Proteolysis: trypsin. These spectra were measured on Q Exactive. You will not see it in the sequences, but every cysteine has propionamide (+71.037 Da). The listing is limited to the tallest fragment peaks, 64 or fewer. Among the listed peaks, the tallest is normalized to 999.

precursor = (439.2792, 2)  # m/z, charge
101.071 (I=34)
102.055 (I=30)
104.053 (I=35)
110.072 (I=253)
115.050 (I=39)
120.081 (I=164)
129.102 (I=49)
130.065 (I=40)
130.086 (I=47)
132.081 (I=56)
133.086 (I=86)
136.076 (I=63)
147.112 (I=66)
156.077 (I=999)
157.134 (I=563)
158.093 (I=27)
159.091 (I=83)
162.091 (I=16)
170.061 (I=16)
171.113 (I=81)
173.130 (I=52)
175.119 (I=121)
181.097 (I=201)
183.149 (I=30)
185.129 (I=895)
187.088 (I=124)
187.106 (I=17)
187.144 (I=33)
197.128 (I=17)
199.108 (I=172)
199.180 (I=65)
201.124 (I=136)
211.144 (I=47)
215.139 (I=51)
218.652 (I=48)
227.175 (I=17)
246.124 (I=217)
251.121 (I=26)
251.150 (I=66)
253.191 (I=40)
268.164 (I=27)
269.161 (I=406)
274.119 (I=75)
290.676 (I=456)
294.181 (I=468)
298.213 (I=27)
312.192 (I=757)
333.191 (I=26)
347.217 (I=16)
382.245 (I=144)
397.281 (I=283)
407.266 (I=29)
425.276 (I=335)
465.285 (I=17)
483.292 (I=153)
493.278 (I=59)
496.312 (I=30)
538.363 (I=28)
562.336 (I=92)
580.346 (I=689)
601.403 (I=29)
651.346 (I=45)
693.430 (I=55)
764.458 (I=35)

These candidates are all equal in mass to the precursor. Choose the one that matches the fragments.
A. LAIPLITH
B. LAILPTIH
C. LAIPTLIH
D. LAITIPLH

C fits best.

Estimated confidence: 99%
Fragment ions: 110.072 imm(H); 156.077 y1; 157.134 a2; 171.113 int PT-CO; 181.097 int PT-H2O; 183.149 int IP-CO; 185.129 b2; 187.144 int TL-CO; 197.128 int TL-H2O; 199.108 int PT; 199.180 int LI-CO; 211.144 int IP; 215.139 int TL; 227.175 int LI; 251.150 y2-H2O; 269.161 y2; 290.676 y5 2+; 294.181 int IPT-H2O; 298.213 b3; 312.192 int IPT; 347.217 y6 2+; 382.245 y3; 425.276 int IPTL; 465.285 y4-H2O; 483.292 y4; 496.312 b5; 562.336 y5-H2O; 580.346 y5; 693.430 y6